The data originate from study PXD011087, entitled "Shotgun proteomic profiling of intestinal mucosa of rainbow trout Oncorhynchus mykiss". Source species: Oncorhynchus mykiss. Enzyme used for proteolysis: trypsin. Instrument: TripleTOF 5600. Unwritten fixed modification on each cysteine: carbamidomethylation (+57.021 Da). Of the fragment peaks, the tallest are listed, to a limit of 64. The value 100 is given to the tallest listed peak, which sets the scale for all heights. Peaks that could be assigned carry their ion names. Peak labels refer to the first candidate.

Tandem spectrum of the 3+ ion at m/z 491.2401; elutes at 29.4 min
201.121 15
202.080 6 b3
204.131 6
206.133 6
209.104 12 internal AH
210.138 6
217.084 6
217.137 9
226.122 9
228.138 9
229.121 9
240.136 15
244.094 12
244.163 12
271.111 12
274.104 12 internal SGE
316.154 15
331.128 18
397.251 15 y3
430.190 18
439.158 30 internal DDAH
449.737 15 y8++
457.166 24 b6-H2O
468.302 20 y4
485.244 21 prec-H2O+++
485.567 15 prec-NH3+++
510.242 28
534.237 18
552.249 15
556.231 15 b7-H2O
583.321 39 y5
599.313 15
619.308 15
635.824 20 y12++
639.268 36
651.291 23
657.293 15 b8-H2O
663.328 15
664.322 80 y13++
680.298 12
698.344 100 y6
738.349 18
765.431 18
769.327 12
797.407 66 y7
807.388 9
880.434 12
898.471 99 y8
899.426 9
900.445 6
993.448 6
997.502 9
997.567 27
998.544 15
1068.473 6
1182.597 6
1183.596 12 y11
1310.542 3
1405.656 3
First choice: GSGSGEVTVDDAHIK (prob. 0.99)
Modified residues: none; Theoretical neutral mass: 1470.6951 Da; Matched intensity: 55%; Cleavages seen: 9 of 14; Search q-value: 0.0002; Residues the ladder does not order: G1-S2, G5-V7, H13-K15